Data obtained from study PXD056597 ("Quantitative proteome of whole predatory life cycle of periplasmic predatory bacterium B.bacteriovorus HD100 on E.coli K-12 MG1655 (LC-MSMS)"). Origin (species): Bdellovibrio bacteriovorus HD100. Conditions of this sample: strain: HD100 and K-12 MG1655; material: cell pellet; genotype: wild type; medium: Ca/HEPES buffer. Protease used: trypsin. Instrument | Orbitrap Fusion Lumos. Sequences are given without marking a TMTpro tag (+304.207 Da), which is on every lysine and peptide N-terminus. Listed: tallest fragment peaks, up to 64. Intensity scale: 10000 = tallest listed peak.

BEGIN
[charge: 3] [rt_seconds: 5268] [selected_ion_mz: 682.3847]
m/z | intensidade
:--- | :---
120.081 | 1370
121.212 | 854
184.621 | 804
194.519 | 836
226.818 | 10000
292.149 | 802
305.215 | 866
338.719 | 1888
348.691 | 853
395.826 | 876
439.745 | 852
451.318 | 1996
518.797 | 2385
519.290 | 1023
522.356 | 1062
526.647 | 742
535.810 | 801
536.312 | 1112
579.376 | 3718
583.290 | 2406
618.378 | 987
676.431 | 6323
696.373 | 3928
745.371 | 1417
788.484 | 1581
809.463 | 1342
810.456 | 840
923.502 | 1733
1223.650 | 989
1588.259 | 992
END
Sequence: M[Oxidation]MILNLADFPGAK
Assignment confidence: tentative
Other contenders: MM[Oxidation]ILNLADFPGAK, tentative
The site of the modification is ambiguous.
Source protein: Lipoprotein (Bd2371, Q6MKL7)
Protein's organism: Bdellovibrio bacteriovorus
Neutral mass: 2044.132 Da
Peak identities under the best match: 120.081: imm F; 305.215: whole tag; 338.719: y4^2; 451.318: y1; 519.290: b2-CH4SO; 522.356: y2; 579.376: y3; 583.290: b2; 676.431: y4; 696.373: b3; 809.463: b4; 923.502: b5